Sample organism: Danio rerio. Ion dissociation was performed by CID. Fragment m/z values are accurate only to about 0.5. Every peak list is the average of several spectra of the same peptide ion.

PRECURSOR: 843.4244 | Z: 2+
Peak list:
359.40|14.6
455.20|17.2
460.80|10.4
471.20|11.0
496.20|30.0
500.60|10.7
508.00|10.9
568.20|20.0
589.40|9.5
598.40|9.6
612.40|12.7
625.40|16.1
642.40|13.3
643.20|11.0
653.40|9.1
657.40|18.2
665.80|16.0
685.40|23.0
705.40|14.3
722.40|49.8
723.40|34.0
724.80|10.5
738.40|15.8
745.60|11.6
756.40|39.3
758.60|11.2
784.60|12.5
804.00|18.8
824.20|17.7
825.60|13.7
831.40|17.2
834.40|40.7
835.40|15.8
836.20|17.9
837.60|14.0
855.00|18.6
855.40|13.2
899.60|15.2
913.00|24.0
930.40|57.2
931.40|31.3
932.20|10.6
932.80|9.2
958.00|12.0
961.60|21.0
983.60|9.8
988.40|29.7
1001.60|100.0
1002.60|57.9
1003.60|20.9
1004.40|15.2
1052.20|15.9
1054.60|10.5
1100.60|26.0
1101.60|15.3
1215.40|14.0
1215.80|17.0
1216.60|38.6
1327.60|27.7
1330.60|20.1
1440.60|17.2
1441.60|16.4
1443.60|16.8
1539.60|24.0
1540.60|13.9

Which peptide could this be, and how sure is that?
LELDDVASSMEHIVK
Confidence in the match: very high, 99%

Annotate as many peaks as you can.
1001.60,y9+
1002.60,y9+ isotope
930.40,y8+ or b9+
722.40,y13++
834.40,precursor-H2O++
756.40,y6+ or b7+
496.20,y4+
1327.60,b12+
1100.60,y10+
1539.60,b14+
685.40,b6+
1330.60,y12+
568.20,b5-H2O+
1440.60,b13+
1443.60,y13+
1441.60,b13+ isotope
625.40,y5+
665.80,y12++
738.40,b7-H2O+ or y6-H2O+
1101.60,y10+ isotope
359.40,y3+
1540.60,b14+ isotope
471.20,b4+

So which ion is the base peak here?
The ion observed at m/z 1001.60 is y9+. It represents the last 9 residues (ASSMEHIVK), charge 1+.

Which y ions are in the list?
y3, y4, y5, y9, y10, y12 and y13.